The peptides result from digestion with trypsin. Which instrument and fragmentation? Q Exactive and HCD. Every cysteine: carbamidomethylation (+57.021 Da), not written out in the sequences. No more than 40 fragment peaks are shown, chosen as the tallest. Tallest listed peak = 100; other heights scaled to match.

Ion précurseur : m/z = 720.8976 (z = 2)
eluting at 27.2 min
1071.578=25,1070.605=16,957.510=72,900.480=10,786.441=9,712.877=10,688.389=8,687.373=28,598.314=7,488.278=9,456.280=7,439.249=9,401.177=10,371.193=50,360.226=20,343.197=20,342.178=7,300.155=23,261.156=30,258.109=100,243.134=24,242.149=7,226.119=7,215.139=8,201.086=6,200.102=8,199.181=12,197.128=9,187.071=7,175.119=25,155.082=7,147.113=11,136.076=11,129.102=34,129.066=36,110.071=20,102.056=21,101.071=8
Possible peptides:
1. AGELIGNVAQQVGGK (confidence 99%)
Calculated monoisotopic mass: 1439.7732 Da
Precursor mass error: +5.1 ppm
Share of listed intensity explained: 75%
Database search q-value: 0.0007
Measured neutral mass: 1439.781 Da
Ions assigned: 101.07 [a2]; 102.06 [immonium E]; 129.07 [b2]; 129.10 [y1-H2O]; 147.11 [y1]; 187.07 [int GE]; 200.10 [int AQ]; 215.14 [int EL-CO]; 243.13 [int EL]; 258.11 [b3]; 261.16 [y3]; 300.16 [int GEL]; 342.18 [int GNVA]; 343.20 [y4-NH3]; 360.23 [y4]; 371.19 [b4]; 488.28 [y5]; 687.37 [y7]; 786.44 [y8]; 900.48 [y9]; 957.51 [y10]; 1070.61 [y11]